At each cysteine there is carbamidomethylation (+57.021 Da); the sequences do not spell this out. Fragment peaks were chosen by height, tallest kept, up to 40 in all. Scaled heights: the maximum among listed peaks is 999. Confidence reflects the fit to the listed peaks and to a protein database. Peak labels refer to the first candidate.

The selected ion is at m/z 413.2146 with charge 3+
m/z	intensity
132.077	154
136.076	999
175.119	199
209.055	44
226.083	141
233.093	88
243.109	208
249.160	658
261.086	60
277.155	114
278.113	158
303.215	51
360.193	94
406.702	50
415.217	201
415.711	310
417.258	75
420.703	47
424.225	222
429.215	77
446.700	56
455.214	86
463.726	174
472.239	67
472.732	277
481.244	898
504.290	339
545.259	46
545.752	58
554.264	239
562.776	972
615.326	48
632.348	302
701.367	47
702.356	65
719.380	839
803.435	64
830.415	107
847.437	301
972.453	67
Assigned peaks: 175.119 (y1); 303.215 (y2); 417.258 (y3); 504.290 (y4); 632.348 (y5); 719.380 (y6); 360.193 (y6^2+); 847.437 (y7); 424.225 (y7^2+); 481.244 (y8^2+); 562.776 (y9^2+); 277.155 (b2); 615.326 (y5-17); 701.367 (y6-18); 702.356 (y6-17); 830.415 (y7-17); 415.217 (y7-18^2+); 415.711 (y7-17^2+); 472.239 (y8-18^2+); 472.732 (y8-17^2+); 554.264 (y9-17^2+); 249.160 (a2); 243.109 (int. NQ); 278.113 (int. YN); 136.076 (imm(Y))
Putative peptide: IYNQSQSNKR, 99%
Mods: none
Monoisotopic mass: 1236.6211 Da
Precursor error: +0.7 ppm
Matched intensity: 87%
Cleavages seen: 9 of 9
Protein match: Fanconi anemia group M protein (FANCM, Q8IYD8)
Measured neutral mass: 1236.622 Da
Order taken from the database: none

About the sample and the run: The sample originates from Homo sapiens. For digestion, trypsin was used. Fragmentation type: HCD.